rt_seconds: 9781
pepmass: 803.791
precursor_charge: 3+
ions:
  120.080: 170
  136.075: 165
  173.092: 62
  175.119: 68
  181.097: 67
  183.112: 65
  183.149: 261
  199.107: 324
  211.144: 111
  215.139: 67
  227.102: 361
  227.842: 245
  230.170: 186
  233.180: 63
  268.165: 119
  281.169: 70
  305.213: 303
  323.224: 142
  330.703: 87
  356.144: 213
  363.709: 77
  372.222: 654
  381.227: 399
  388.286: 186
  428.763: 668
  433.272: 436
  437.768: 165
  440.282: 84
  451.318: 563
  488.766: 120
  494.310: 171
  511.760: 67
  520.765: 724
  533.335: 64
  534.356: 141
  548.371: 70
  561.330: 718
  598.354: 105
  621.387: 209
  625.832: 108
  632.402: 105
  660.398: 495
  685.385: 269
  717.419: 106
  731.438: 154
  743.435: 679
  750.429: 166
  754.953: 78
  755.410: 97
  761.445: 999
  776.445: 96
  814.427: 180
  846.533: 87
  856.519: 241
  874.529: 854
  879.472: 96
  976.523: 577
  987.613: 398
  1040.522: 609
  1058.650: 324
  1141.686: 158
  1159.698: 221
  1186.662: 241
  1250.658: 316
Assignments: internal-AT = 173.092; internal-TP-H2O = 181.097; internal-PL-CO = 183.149; internal-TP = 199.107; internal-PL = 211.144; internal-TI = 215.139; internal-PE = 227.102; intact tag = 305.213; internal-PEE = 356.144; b1 = 433.272; y1 = 451.318; y6-CH4SO++ = 488.766; y6-H2O++ = 511.760; y6++ = 520.765; a2 = 533.335; y2-CH4SO = 534.356; b2 = 561.330; y2 = 598.354; y3-CH4SO = 621.387; y8++ = 625.832; a3 = 632.402; b3 = 660.398; y3 = 685.385; b4-H2O = 743.435; y4-CH4SO = 750.429; b4 = 761.445; y4 = 814.427; a5 = 846.533; b5-H2O = 856.519; b5 = 874.529; y5-CH4SO = 879.472; y6-CH4SO = 976.523; b6 = 987.613; y6 = 1040.522; b7 = 1058.650; b8-H2O = 1141.686; b8 = 1159.698; y8-CH4SO = 1186.662; y8 = 1250.658
Possible sequences: {"(tmtpro)-QQVTILATPLPEESM(ox)K(tmtpro)": "near certain"}
From protein: Syntaxin-4 (STX4, Q12846); Species: Homo sapiens; Neutral mass: 2408.351 Da

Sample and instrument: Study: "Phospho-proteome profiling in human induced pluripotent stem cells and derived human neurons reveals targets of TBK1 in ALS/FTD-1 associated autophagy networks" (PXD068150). The sample was prepared from Homo sapiens. The sample: method: TMTpro 18-plex, Orbitrap HCD MS2. Digest: trypsin. Fragmentation by HCD.